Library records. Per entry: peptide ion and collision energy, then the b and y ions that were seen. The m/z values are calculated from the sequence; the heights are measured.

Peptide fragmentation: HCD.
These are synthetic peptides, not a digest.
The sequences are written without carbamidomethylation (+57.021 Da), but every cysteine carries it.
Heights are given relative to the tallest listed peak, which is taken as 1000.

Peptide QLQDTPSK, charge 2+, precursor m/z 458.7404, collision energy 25
```text
147.113,251 y1
234.145,162 y2
242.150,267 b2
331.198,1000 y3
338.169,341 y6^2
370.208,64 b3
432.245,805 y4
485.235,41 b4
547.272,988 y5
675.331,833 y6
788.415,183 y7
```

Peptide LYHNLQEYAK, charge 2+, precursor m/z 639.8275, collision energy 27
```text
147.113,108 y1
218.150,117 y2
277.155,33 b2
381.213,98 y3
414.214,172 b3
449.725,18 b7^2
501.754,1000 y8^2
510.256,48 y4
528.257,52 b4
531.256,7 b8^2
583.285,235 y9^2
638.314,63 y5
641.341,48 b5
751.398,94 y6
769.399,39 b6
865.441,256 y7
898.442,78 b7
1002.500,186 y8
1061.505,59 b8
1132.542,56 b9
1165.564,11 y9
```

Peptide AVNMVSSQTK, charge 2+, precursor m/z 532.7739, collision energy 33
```text
147.113,1000 y1
171.113,326 b2
248.160,154 y2
285.156,331 b3
463.251,119 y4
550.283,374 y5
649.352,466 y6
780.392,217 y7
894.435,441 y8
```

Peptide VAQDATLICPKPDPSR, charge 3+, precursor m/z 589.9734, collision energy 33
```text
171.113,282 b2
175.119,246 y1
299.171,75 b3
359.204,1000 y3
478.735,232 y8^2
535.277,242 y9^2
571.283,306 y5
591.819,240 y10^2
642.342,225 y11^2
677.861,215 y12^2
699.367,70 b7
735.375,478 y13^2
796.431,447 y7
799.404,195 y14^2
834.922,137 y15^2
956.462,299 y8
1069.535,137 b10
1069.546,137 y9
```

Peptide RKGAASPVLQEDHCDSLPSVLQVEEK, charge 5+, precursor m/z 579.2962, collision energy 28
```text
147.113,96 y1
203.103,10 y3^2
276.155,187 y2
285.203,10 b2
286.169,47 b6^2
294.184,10 b9^3
316.666,57 y5^2
334.696,139 b7^2
373.208,292 y6^2
384.230,313 b8^2
405.198,191 y3
413.262,12 b4
422.742,45 y7^2
440.772,232 b9^2
484.299,44 b5
504.266,661 y4
504.801,105 b10^2
514.785,835 y9^2
555.599,185 b15^3
569.322,49 b11^2
571.327,182 y10^2
571.331,182 b6
584.609,747 b16^3
585.945,19 y15^3
622.304,113 b17^3
626.836,17 b12^2
632.325,837 y5
654.655,31 b18^3
683.665,39 b19^3
695.365,42 b13^2
745.409,968 y6
754.383,17 b21^3
767.452,101 b8
775.381,30 b14^2
832.894,163 b15^2
844.477,217 y7
876.410,989 b16^2
878.415,31 y15^2
880.536,35 b9
931.509,246 y8
932.952,1000 b17^2
1024.995,102 b19^2
1028.562,174 y9
1074.529,38 b20^2
```

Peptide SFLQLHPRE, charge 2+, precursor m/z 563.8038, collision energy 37
```text
148.060,15 y1
235.108,706 b2
269.640,44 y4^2
304.162,89 y2
326.182,30 y5^2
348.192,204 b3
390.212,35 y6^2
401.214,1000 y3
446.754,118 y7^2
476.250,82 b4
538.273,807 y4
589.334,28 b5
651.357,842 y5
726.393,22 b6
779.416,823 y6
892.500,602 y7
1039.568,8 y8
```

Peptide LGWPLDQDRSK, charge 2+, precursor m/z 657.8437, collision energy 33
```text
147.113,40 y1
171.113,30 b2
234.145,24 y2
357.192,94 b3
390.246,90 y3
431.225,35 y7^2
454.245,39 b4
479.751,811 y8^2
505.273,30 y4
572.791,145 y9^2
601.302,45 y10^2
633.331,158 y5
748.358,244 y6
861.442,188 y7
958.495,1000 y8
1201.596,35 y10
```

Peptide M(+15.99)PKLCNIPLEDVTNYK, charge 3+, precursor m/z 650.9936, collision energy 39
```text
147.113,1000 y1
263.137,70 y4^2
310.176,406 y2
373.190,149 b3
424.219,347 y3
486.274,177 b4
525.267,522 y4
624.335,262 y5
646.305,226 b5
664.323,68 b11^2
760.348,605 b6
764.381,80 b13^2
868.405,332 y7
873.432,114 b7
981.489,189 y8
1078.542,315 y9
```

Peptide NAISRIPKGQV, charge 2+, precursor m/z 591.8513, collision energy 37
```text
118.086,48 y1
186.087,1000 b2
246.145,53 y2
299.171,240 b3
303.166,25 y3
431.261,100 y4
469.283,101 b9^2
499.311,38 y9^2
528.314,276 y5
533.312,210 b10^2
534.830,66 y10^2
542.305,628 b5
641.398,64 y6
655.389,333 b6
752.441,68 b7
797.499,45 y7
880.536,498 b8
884.531,633 y8
937.558,157 b9
997.615,464 y9
1068.652,72 y10
```

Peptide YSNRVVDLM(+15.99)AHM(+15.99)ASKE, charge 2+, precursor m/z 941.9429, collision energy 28
```text
363.187,147 y3
434.225,144 y4
581.260,286 y5
651.817,148 b11^2
718.319,188 y6
719.383,176 b6
725.334,246 b12^2
760.853,277 b13^2
789.356,144 y7
804.369,328 b14^2
834.410,1000 b7
868.416,997 b15^2
947.495,140 b8
1049.475,205 y9
1094.530,95 b9
1165.567,165 b10
1302.626,129 b11
```